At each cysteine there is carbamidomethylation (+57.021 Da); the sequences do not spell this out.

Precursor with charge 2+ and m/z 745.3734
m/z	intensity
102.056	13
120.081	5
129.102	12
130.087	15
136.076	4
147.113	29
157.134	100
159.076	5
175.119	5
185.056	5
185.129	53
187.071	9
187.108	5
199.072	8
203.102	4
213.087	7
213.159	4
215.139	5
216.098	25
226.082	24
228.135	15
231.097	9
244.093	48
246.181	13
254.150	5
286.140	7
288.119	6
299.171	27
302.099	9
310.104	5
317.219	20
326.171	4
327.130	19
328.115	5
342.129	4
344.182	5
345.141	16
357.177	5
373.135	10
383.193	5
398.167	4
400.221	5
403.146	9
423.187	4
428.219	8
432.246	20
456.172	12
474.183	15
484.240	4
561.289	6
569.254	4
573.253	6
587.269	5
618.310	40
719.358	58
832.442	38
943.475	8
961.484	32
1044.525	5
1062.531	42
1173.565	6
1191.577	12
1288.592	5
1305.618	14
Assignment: ALNETELTGEDAVK
Match confidence: secure, 99%
Other candidates: -
Modifications: none
Formula: C62H104N16O26
Calculated monoisotopic mass: 1488.7308 Da
Error: +1.0 ppm
Bonds covered: 12 of 13
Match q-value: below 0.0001
Species: Bordetella bronchiseptica
Neutral mass: 1488.732 Da
Interpreted peaks: 157.134 a2; 719.358 y7; 185.129 b2; 244.093 NE internal; 1062.531 y10; 618.310 y6; 832.442 y8; 961.484 y9; 147.113 y1; 299.171 b3; 216.098 NE-CO internal; 226.082 NE-H2O internal; 432.246 y4; 317.219 y3; 327.130 NET-H2O internal; 345.141 NET internal; 228.135 LN internal; 130.087 y1-NH3; 474.183 NETE internal; 1305.618 y12; 246.181 y2; 102.056 Imm-E; 129.102 y1-H2O; 1191.577 y11; 373.135 GEDA internal; 302.099 GED internal; 187.071 GE internal; 231.097 ET internal; 403.146 TGED internal; 428.219 b4; 943.475 y9-H2O; 213.087 ET-H2O internal; 286.140 DAV internal; 561.289 y5; 288.119 TGE internal; 1173.565 y11-H2O; 344.182 TEL internal; 357.177 LNE internal; 1288.592 y12-NH3; 159.076 TG internal; 215.139 LT internal; 1044.525 y10-H2O; 400.221 a4; 326.171 TEL-H2O internal; 203.102 ET-CO internal

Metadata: Material from Bordetella bronchiseptica was analysed. Experimental condition: material: cells; medium: Stainer-Scholte medium. The enzyme used for digestion was trypsin. Note that the instrument was Q Exactive.